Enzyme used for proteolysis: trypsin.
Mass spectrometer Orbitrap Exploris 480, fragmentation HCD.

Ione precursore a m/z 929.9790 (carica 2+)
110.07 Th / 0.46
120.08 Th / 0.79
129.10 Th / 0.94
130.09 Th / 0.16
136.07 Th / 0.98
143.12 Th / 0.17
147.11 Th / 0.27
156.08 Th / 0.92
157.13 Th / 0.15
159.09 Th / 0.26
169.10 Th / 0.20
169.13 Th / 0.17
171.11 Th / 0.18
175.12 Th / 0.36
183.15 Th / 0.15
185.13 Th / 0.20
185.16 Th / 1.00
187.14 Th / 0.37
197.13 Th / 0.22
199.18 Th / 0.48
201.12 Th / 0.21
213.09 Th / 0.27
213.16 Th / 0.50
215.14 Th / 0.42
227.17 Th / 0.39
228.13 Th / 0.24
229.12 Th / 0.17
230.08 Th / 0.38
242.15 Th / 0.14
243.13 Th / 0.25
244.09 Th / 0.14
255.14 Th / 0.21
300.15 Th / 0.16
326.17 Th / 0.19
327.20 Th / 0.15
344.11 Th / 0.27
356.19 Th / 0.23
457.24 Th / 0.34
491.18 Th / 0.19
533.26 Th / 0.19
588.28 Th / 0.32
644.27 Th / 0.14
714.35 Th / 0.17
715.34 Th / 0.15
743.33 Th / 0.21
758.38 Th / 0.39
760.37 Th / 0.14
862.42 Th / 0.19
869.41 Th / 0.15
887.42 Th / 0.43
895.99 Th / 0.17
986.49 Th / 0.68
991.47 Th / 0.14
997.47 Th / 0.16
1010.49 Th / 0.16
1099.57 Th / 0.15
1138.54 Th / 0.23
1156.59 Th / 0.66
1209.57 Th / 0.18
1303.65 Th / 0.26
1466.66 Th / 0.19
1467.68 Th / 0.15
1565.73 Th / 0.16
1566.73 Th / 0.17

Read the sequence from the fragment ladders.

The neutral mass is 1857.943 Da for the 2+ precursor at m/z 929.9790.

From a start of water plus a proton (19.018), the y ions read from the C-terminal end:
y1 156.08: +137.06 = H
y2 255.14: +99.06 = V
y3 356.19: +101.05 = T
y4 457.24: +101.05 = T
y5 588.28: +131.04 = M
y7 758.38: +170.10 = a gap (could be A + V, or G + L/I, in either order)
y8 887.42: +129.04 = E
y9 986.49: +99.07 = V
y10 1099.57: +113.08 = L/I
y11 1156.59: +57.02 = G
y12 1303.65: +147.06 = F
Gap from the last y ion to MH+: 555.30 = unidentified residues

b ladder from the N-terminus, baseline proton = 1.007:
b2 213.16: +212.15 = a gap (could be L/I + V, in either order)
b3 327.20: +114.04 = N

Across the two ladders, b 327.20 to the complement of y 1303.65: 229.11 = a gap (could be Q + T, in either order)

From these steps alone: <212.15>N<229.11>FGLVE<170.10>MTTVH. L is written for L/I.

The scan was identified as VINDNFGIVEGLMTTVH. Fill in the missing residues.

- VI: calculated 212.152, observed 212.15
- DN: calculated 229.070, observed 229.11
- GL: calculated 170.106, observed 170.10
Calculated mass 1857.929 Da; observed 1857.943 Da.

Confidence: 90%
Labelled peaks:
  110.07 immonium H
  120.08 immonium F
  143.12 int(GI-CO)
  156.08 y(1)
  171.11 int(GI)
  185.16 a(2)
  201.12 int(TV)
  213.16 b(2)
  228.13 int(IN)
  229.12 int(VE)
  230.08 int(ND)
  255.14 y(2)
  300.15 int(EGL)
  327.20 b(3)
  344.11 int(NDN)
  356.19 y(3)
  457.24 y(4)
  588.28 y(5)
  743.33 b(7)-NH3
  758.38 y(7)
  869.41 y(8)-H2O
  887.42 y(8)
  986.49 y(9)
  1099.57 y(10)
  1156.59 y(11)
  1303.65 y(12)